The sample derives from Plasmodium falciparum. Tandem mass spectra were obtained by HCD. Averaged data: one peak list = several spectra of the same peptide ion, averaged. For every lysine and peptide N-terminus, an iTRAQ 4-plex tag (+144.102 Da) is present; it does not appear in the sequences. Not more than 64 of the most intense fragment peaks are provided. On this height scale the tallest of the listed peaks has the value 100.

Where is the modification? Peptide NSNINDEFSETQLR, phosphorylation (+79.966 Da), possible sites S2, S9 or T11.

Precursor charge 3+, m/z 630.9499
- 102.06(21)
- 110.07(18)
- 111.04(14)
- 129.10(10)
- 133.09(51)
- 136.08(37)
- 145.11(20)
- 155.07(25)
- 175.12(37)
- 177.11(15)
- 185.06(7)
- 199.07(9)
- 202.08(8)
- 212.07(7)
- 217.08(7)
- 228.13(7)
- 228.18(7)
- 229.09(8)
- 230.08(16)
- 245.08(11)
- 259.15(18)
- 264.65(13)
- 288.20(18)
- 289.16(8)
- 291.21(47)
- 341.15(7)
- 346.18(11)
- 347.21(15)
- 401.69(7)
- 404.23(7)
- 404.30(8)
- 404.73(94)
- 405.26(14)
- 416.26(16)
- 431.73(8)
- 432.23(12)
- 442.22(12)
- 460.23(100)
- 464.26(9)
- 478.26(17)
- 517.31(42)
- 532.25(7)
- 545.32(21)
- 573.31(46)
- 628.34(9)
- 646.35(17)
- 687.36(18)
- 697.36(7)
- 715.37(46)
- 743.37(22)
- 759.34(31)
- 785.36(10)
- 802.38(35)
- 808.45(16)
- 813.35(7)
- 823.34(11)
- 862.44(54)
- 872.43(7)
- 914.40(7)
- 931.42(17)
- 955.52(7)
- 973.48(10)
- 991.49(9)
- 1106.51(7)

What is seen for y4 at 517.31 and y5 at 646.35 fits S9 and does not fit T11. Placement on S9 fits b3 at 460.23, b4 at 573.31 and b6 at 802.38; placement on S2 does not. It sits on S9: NSNINDEFS[Phospho]ETQLR.

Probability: 0.99
Assignments: 102.06 is immonium E, 145.11 is cleaved tag, 175.12 is y1, 202.08 is SN internal, 217.08 is DE-CO internal, 228.13 is NI internal, 230.08 is ND internal, 245.08 is DE internal, 259.15 is b1, 288.20 is y2, 346.18 is b2, 416.26 is y3, 431.73 is y7-H3PO4++, 432.23 is a3, 442.22 is b3-H2O, 460.23 is b3, 517.31 is y4, 545.32 is a4, 573.31 is b4, 628.34 is y5-H2O, 646.35 is y5, 687.36 is b5, 715.37 is y6-H3PO4, 785.36 is b6-NH3, 802.38 is b6, 813.35 is y6, 862.44 is y7-H3PO4, 914.40 is b7-NH3, 931.42 is b7, 991.49 is y8-H3PO4, 1106.51 is y9-H3PO4